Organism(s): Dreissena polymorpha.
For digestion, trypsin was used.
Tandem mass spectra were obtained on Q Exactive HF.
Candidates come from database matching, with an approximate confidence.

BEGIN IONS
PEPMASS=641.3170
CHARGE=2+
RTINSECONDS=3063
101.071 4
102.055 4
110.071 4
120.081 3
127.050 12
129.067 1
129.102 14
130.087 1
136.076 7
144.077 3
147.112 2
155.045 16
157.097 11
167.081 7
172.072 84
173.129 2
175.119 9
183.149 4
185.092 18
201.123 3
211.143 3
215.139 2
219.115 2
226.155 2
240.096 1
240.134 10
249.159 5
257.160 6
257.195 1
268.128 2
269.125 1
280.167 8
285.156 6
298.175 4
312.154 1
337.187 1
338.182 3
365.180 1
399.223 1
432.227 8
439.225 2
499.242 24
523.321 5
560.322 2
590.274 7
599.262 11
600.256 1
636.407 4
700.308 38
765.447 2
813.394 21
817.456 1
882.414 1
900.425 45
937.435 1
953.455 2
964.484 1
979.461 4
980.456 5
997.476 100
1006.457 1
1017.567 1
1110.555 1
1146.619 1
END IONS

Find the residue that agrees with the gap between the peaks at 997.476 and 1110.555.
With a residue mass of 113.084, leucine or isoleucine (L/I) matches the gap of 113.079.

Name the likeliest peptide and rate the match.
GNLPSITC(+57.02)TYR
Assignment confidence: 99%

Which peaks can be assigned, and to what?
immonium Y (136.076) | a_2 (144.077) | b_2-NH3 (155.045) | PS-CO internal (157.097) | PS-H2O internal (167.081) | b_2 (172.072) | SI-CO internal (173.129) | y_1 (175.119) | LP-CO internal (183.149) | PS internal (185.092) | SI internal (201.123) | LP internal (211.143) | IT internal (215.139) | a_3 (257.160) | b_3-NH3 (268.128) | LPS-H2O internal (280.167) | b_3 (285.156) | LPS internal (298.175) | y_2 (338.182) | b_4-NH3 (365.180) | PSIT internal (399.223) | y_3 (439.225) | y_8 2+ (499.242) | y_4 (599.262) | y_5 (700.308) | y_6 (813.394) | y_7-H2O (882.414) | y_7 (900.425) | y_8-H2O (979.461) | y_8-NH3 (980.456) | y_8 (997.476) | y_9 (1110.555)

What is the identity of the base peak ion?
m/z 997.476 = y_8; the last 8 residues (PSITCTYR), charge 1+.

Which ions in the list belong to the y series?
y1, y2, y3, y4, y5, y6, y7, y8 and y9.

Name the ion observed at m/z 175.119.
Assignment for m/z 175.119: y_1, i.e. the last residue (R), charge 1+.

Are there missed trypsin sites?
There are none.